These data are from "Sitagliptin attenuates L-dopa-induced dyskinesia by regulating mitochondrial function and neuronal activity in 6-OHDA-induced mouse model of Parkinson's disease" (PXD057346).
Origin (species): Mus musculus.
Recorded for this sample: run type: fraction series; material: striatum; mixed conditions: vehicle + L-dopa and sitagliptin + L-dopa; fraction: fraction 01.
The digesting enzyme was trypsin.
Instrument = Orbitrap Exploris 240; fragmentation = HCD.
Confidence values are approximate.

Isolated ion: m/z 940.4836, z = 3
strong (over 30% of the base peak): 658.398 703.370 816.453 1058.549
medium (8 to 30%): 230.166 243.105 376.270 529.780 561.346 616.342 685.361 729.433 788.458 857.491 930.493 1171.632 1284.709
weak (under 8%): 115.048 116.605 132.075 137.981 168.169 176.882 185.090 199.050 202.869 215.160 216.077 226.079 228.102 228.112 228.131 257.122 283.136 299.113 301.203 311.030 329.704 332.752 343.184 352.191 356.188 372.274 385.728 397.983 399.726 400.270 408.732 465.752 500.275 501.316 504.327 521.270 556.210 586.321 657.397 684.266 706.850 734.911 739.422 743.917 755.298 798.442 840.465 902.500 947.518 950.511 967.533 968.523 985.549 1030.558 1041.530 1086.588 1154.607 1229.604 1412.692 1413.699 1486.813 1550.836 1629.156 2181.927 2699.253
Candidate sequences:
1) (tmt)-ADWTRAQSSGAVEDILDRENK(tmt)	0.90
Modifications: a TMT 6/10/11-plex tag on the N-terminus and a TMT 6/10/11-plex tag on K21
Formula: C114[13C]8H197N33[15N]2O41
Mass error: -11.5 ppm
Backbone bonds with an ion: 6 of 20
Measured neutral mass: 2818.429 Da
Ion assignments:
- b4, 703.370
- b7, 1058.549
- b6, 930.493
- y8++, 616.342
- b7++, 529.780
- intact tag, 230.166
- y1, 376.270
- a7, 1030.558
- y6-H2O, 985.549
- b1, 301.203
- int. GAV, 228.131
- a6, 902.500
- b6++, 465.752
- b7-NH3++, 521.270
- b7-NH3, 1041.530